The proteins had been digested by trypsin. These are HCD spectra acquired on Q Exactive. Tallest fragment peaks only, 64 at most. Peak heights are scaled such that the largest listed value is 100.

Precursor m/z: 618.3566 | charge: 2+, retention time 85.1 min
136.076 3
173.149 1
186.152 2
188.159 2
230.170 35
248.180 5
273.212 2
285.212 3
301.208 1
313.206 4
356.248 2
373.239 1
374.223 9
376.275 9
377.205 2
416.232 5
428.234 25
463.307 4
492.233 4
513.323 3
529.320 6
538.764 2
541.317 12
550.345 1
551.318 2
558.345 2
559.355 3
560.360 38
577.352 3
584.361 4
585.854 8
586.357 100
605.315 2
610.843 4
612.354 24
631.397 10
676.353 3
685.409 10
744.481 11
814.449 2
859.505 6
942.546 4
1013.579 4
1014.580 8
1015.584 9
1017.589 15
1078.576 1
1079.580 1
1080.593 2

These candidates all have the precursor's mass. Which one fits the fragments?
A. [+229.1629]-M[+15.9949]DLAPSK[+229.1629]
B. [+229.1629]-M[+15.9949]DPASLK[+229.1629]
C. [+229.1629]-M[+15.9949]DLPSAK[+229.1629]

(A)
Matched b and y ions by option: 10 for A, 5 for B and 7 for C.

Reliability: confident, 99%
Assigned peaks:
mz,ion
230.170,whole tag
376.275,y1
377.205,b1
428.234,b2-CH4SO
463.307,y2
492.233,b2
541.317,b3-CH4SO
560.360,y3
586.357,parent-CH4SO++
605.315,b3
612.354,b4-CH4SO
631.397,y4
676.353,b4
744.481,y5
859.505,y6